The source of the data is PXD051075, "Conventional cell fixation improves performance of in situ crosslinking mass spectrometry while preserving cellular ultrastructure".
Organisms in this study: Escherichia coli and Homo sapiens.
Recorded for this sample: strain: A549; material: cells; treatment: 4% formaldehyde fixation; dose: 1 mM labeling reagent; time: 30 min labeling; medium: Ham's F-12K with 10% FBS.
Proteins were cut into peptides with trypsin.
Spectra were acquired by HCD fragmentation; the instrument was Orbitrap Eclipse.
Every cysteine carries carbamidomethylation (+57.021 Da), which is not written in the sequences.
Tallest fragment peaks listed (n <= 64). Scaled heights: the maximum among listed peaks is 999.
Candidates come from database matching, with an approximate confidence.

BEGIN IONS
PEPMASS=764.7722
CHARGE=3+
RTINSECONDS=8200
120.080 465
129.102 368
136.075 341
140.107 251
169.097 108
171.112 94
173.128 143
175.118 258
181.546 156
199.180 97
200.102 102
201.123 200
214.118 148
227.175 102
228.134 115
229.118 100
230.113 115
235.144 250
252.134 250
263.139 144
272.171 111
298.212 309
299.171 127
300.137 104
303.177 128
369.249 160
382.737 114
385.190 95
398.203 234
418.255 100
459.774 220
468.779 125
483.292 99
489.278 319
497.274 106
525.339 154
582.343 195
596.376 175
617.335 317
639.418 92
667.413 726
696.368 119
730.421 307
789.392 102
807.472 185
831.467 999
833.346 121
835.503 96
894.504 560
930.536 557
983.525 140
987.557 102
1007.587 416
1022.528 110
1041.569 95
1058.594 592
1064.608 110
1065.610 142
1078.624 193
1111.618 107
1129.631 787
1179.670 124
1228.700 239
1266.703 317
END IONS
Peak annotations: {"831.467": "y7", "1129.631": "y10", "667.413": "b7", "1058.594": "y9", "930.536": "y8", "489.278": "y4", "617.335": "y5", "298.212": "b2", "730.421": "y6", "175.118": "y1", "1228.700": "y11", "398.203": "int PATQ", "459.774": "b10-18(2+)", "201.123": "int VT", "582.343": "b12(2+)", "596.376": "b6", "369.249": "b3", "525.339": "b5", "173.128": "int VT-28", "1065.610": "b11 M+1", "303.177": "y2", "299.171": "int QVA", "468.779": "b10(2+)", "228.134": "int QV", "230.113": "int TQ", "382.737": "b8(2+)", "1064.608": "b11", "169.097": "int AP", "1111.618": "y10-18", "497.274": "int PATQV", "200.102": "int AQ", "418.255": "b9(2+)", "835.503": "b9", "1041.569": "y9-17", "171.112": "int VA", "639.418": "a7"}
Hits:
  LK(+56.03)AGVAAPATQVAQVTLQSVQR	85%
  something else	15%
PTMs: propionylation on K2 | Calculated mass: 2291.2961 Da | Precursor mass error: -0.6 ppm | Share of listed intensity explained: 61% | Backbone bonds with an ion: 18 of 21 | Neutral mass: 2291.295 Da